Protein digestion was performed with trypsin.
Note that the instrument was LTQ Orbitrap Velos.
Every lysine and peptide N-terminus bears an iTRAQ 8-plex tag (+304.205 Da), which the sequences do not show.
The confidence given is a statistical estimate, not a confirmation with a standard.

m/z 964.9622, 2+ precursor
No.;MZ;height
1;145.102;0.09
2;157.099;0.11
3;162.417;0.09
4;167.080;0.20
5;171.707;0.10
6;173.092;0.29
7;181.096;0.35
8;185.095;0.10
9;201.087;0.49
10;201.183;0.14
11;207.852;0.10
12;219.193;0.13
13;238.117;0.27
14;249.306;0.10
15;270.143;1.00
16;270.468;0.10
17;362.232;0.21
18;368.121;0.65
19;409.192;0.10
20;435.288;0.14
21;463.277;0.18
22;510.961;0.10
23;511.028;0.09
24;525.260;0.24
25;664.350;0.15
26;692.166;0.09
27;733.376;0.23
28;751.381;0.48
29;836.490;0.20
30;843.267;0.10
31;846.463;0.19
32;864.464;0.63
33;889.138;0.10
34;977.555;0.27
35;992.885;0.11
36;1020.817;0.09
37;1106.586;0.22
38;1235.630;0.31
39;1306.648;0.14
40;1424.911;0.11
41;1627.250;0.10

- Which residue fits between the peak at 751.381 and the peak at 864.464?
  The two peaks differ by 113.083; this matches leucine or isoleucine (L/I), residue mass 113.084.

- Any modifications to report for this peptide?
  Yep: phosphorylation on T16.

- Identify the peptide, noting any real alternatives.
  {"GTGGSSLLEEAPSAPT(+79.97)A": 0.99}

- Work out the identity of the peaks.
  270.143 (y3-H3PO4) | 368.121 (y3) | 864.464 (b7) | 201.087 (internal EA) | 751.381 (b6) | 1235.630 (b10) | 173.092 (y2-H3PO4) | 977.555 (b8) | 525.260 (y6-H3PO4) | 733.376 (b6-H2O) | 1106.586 (b9) | 362.232 (b1) | 463.277 (b2) | 664.350 (b5)

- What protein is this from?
  Uncharacterized protein (PTTT1_LOCUS34483, A0A8J9T7V8), residues 253 to 269.

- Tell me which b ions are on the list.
  b1, b2, b5, b6, b7, b8, b9 and b10.